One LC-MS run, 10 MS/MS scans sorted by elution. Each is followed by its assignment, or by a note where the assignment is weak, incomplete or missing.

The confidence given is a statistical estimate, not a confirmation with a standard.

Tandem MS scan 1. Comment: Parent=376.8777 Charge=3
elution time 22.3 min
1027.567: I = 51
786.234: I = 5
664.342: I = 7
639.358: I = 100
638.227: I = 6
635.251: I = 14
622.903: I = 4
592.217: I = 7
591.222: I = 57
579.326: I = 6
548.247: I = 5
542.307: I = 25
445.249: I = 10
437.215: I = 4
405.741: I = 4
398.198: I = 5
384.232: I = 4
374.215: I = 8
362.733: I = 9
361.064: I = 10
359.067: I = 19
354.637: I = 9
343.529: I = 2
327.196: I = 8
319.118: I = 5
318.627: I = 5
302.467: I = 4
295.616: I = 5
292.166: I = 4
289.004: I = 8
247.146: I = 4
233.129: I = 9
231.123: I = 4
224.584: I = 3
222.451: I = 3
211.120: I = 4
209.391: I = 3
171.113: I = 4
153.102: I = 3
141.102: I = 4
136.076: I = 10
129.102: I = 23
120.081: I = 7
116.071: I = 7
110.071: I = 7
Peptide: TPYKPPAGRAA (98%)
PTMs: none
Error: +2.2 ppm
Identified fragments:
374.215	y4
445.249	y5 +A
542.307	y6 +P
639.358	y7 +P
384.232	y8^2+ +K
1027.567	y10 +PY
398.198	b8-NH3^2+
171.113	a2
292.166	internal YK
136.076	Y immonium

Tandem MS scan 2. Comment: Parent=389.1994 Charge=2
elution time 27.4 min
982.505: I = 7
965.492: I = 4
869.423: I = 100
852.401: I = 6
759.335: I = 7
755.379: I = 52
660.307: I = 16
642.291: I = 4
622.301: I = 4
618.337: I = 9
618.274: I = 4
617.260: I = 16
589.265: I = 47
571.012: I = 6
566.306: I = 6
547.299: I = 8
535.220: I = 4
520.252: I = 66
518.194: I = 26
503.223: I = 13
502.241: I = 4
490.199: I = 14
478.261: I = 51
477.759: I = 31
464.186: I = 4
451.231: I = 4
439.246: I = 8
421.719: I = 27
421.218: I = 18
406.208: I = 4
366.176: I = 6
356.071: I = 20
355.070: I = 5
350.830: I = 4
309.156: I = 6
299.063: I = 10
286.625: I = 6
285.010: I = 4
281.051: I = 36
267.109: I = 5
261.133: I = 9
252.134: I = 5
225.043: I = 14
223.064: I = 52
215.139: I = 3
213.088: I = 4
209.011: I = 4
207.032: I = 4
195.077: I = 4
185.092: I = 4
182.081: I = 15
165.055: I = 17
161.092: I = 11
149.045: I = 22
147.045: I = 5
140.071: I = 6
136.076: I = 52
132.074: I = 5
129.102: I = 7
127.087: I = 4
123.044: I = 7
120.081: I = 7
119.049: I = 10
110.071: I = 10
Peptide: NPGPPGPAA (70%)
Identified fragments:
161.092	y2 +AA
366.176	b4
520.252	b6 +PG
195.077	b2-NH3
502.241	b6-H2O
503.223	b6-NH3

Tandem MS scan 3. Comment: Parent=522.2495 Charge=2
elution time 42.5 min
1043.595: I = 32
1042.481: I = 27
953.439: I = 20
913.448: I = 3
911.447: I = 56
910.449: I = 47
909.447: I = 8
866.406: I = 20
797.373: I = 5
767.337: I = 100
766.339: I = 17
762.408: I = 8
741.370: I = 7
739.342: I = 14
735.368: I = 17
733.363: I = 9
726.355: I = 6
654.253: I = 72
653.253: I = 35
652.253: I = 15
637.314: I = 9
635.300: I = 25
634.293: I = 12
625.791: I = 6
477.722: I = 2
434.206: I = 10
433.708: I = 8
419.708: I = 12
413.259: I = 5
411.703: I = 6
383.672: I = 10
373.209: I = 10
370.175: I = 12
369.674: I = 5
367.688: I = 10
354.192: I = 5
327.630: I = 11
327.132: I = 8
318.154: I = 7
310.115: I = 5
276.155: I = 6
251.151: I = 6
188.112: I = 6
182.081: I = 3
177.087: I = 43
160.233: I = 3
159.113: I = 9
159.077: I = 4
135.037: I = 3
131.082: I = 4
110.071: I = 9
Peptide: no reliable match

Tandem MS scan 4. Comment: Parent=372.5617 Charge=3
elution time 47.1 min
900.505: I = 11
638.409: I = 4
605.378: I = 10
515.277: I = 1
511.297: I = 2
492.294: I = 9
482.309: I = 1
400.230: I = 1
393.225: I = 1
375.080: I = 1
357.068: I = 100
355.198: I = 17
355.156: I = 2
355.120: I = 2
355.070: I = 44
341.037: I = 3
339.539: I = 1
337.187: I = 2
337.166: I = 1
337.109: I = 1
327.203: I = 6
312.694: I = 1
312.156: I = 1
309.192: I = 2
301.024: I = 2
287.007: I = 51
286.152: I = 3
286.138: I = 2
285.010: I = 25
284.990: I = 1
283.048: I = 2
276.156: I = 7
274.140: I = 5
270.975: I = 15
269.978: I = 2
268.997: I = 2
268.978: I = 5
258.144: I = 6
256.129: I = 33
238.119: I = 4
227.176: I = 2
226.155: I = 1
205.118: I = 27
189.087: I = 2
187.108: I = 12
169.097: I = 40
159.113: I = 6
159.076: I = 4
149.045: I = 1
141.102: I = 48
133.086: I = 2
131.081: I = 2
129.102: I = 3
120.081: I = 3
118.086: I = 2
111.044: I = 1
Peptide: REPKLFRAV (60%)
Identified fragments:
118.086	y1 +V
492.294	y4 +FRA
605.378	y5 +L
286.152	b2 +RE
511.297	b4 +PK
312.694	b5^2+ +L
120.081	F immonium

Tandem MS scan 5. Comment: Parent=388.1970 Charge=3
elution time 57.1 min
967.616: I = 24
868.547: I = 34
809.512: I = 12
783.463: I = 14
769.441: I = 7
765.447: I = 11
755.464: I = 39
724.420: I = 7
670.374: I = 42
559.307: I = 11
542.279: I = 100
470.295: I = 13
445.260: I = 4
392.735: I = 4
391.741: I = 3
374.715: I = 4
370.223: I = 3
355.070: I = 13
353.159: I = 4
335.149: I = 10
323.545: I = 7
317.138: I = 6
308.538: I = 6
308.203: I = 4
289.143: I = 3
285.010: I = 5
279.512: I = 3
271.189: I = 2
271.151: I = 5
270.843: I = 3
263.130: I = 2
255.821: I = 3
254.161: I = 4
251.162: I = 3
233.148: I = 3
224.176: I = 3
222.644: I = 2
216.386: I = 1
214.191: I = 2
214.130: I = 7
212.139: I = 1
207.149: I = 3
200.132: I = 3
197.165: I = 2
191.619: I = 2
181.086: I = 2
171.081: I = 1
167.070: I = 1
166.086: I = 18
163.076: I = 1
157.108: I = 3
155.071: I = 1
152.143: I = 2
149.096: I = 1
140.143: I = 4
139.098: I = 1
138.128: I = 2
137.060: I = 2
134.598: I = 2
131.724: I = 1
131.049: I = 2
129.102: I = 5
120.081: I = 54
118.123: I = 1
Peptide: unknown

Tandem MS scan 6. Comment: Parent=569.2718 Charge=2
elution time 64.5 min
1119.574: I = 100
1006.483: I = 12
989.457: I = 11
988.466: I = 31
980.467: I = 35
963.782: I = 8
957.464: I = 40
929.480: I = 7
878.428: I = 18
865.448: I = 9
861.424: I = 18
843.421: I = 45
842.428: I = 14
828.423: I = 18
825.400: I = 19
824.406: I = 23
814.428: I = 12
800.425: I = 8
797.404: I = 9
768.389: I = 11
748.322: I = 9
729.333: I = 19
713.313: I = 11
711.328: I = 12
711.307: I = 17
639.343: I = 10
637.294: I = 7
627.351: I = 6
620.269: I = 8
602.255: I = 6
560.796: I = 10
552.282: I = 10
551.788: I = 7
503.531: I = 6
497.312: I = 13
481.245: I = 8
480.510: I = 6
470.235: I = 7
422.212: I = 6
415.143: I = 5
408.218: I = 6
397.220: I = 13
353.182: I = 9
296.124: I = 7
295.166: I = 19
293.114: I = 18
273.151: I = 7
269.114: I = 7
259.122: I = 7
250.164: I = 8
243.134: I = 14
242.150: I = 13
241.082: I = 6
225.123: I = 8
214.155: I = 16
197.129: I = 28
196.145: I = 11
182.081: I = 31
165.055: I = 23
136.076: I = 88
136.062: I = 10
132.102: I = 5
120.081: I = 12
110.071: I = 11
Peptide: no reliable match

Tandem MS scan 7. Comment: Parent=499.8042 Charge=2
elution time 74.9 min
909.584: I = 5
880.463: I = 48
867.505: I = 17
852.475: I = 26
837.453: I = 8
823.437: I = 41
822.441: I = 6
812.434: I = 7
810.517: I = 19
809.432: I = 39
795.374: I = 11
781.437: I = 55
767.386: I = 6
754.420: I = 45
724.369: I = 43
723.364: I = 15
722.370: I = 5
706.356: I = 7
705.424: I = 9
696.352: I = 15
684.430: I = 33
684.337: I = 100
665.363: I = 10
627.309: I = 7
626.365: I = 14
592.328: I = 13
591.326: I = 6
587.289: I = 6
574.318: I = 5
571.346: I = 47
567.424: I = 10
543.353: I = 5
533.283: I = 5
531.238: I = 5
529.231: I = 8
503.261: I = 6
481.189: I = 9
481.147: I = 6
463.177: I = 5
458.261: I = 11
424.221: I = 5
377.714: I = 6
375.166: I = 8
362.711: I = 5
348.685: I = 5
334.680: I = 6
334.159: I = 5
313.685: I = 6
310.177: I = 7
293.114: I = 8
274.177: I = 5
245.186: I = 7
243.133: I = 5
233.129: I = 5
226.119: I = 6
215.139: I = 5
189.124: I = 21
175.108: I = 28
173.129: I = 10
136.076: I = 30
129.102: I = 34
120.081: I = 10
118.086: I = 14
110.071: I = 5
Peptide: unknown
Part of the spectrum fits: KTDLLLEPYNKY (3+), giving y2 310.177, y3 424.221, b4 458.261, b5 571.346, y5 684.337, b6 684.430

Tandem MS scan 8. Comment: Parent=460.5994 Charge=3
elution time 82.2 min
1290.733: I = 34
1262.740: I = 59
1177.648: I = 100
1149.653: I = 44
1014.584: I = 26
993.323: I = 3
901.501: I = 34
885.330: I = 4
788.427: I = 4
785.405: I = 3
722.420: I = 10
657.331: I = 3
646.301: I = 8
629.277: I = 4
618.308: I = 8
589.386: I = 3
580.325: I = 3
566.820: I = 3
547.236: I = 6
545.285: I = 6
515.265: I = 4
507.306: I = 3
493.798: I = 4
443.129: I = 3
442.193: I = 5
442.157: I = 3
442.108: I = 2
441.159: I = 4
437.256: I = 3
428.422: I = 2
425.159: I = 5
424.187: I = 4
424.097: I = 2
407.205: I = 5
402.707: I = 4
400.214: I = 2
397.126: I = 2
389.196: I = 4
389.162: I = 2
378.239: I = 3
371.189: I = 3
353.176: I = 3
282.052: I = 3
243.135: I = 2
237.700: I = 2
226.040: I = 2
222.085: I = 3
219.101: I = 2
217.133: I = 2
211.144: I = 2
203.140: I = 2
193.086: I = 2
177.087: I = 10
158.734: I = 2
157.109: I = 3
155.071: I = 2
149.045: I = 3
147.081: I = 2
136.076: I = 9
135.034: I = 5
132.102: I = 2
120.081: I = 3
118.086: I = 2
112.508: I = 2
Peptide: RPFGSISRIYLA (90%)
PTMs: none
Error: +3.1 ppm
Identified fragments:
203.140	y2 +LA
722.420	y6
545.285	b5
901.501	b8 +ISR
1014.584	b9 +I
1177.648	b10 +Y
1290.733	b11 +L
580.325	b10-H2O^2+
1149.653	a10
1262.740	a11
120.081	F immonium
136.076	Y immonium

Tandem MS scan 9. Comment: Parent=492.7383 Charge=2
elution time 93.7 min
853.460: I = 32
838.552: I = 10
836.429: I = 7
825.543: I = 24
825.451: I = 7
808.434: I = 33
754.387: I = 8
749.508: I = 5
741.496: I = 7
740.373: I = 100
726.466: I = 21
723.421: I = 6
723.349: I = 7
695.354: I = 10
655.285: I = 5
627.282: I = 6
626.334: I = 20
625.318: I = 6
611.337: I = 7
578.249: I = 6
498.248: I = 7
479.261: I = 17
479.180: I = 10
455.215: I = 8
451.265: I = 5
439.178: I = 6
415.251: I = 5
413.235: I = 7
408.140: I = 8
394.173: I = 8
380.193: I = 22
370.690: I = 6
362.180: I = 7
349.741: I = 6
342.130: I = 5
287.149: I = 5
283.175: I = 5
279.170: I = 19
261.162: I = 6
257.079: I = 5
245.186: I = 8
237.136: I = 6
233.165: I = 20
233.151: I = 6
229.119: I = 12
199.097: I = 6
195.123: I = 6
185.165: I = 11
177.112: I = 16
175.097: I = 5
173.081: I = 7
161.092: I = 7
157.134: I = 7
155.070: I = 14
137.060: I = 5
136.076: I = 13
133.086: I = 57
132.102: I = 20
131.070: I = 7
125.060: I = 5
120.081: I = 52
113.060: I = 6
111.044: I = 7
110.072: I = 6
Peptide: YEDAVQFI (85%)
PTMs: none
Error: +2.1 ppm
Identified fragments:
132.102	y1 +I
279.170	y2 +F
408.140	b3 +YED
479.180	b4 +A
578.249	b5 +V
261.162	y2-H2O
120.081	F immonium
136.076	Y immonium

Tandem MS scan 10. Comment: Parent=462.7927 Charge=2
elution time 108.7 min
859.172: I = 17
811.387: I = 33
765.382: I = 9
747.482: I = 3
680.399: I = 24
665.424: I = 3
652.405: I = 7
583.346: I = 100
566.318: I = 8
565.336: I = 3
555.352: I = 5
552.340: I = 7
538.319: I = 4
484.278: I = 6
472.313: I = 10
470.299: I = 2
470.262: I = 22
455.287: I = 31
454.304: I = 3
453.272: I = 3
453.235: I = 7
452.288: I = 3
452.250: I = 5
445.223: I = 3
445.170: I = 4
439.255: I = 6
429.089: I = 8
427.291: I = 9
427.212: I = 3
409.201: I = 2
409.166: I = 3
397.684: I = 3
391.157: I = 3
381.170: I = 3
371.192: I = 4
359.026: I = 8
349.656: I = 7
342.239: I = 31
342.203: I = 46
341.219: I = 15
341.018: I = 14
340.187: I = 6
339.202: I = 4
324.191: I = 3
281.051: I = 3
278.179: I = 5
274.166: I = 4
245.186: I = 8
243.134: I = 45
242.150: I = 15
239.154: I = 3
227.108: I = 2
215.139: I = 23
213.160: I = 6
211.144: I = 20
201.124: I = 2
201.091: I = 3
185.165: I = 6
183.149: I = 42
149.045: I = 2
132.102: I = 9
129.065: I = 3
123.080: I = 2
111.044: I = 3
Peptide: IEVLQPLI (95%)
PTMs: none
Error: +1.8 ppm
Identified fragments:
132.102	y1 +I
245.186	y2 +L
342.239	y3 +P
470.299	y4 +Q
243.134	b2 +IE
342.203	b3 +V
455.287	b4 +L
583.346	b5 +Q
680.399	b6 +P
452.288	y4-H2O
453.272	y4-NH3
665.424	y6-NH3
324.191	b3-H2O
565.336	b5-H2O
566.318	b5-NH3
215.139	a2
427.291	a4
555.352	a5
652.405	a6
183.149	internal PL-CO
185.165	internal VL-CO
211.144	internal PL
213.160	internal VL
242.150	internal LQ
339.202	internal LQP
341.219	internal VLQ
470.262	internal EVLQ

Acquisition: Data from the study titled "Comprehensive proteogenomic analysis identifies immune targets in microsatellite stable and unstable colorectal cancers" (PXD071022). The sample was obtained from Homo sapiens. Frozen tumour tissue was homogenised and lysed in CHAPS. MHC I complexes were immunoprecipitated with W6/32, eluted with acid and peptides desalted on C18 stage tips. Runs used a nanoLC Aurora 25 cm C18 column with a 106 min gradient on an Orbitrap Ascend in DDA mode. Sample details: material: primary tumor tissue (large intestine); clinical group: mucinous adenocarcinoma; extract: HLA class I peptides (W6/32 immunoprecipitation). The analysis was done without digesting the sample with a protease. Acquired on Orbitrap Ascend.